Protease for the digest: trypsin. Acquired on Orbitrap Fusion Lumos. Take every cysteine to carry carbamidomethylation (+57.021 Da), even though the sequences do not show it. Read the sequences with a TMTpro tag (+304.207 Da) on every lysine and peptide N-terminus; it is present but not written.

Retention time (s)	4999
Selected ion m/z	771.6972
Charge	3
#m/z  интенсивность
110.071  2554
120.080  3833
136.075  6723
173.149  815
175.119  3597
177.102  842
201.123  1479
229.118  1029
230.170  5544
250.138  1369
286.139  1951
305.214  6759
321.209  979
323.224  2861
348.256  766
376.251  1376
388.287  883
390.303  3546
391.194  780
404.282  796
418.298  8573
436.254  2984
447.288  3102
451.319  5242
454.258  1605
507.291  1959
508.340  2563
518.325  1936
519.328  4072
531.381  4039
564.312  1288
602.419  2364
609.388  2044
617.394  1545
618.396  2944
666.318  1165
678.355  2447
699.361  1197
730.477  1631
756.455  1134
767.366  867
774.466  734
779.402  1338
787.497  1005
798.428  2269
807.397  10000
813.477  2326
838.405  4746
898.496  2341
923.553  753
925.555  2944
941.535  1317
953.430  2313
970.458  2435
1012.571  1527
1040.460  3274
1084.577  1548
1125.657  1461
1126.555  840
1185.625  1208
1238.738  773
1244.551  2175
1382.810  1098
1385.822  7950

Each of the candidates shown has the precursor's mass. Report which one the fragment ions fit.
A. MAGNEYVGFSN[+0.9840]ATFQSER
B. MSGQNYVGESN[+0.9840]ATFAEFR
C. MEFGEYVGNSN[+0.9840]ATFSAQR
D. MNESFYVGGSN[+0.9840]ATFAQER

A, sequence MAGNEYVGFSN[+0.9840]ATFQSER. Matched b and y ions per candidate: 15 for A, 2 for B, 2 for C and 2 for D.

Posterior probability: 99%
Peak assignments: 807.40 b5, 305.21 whole tag, 136.08 imm(Y), 838.41 y7, 120.08 imm(F), 175.12 y1, 1040.46 y9, 436.25 b1, 678.36 b4, 970.46 b6, 953.43 y8, 1244.55 y11, 507.29 b2, 779.40 a5, 564.31 b3, 666.32 y5, 767.37 y6, 1126.56 b8, 391.19 y3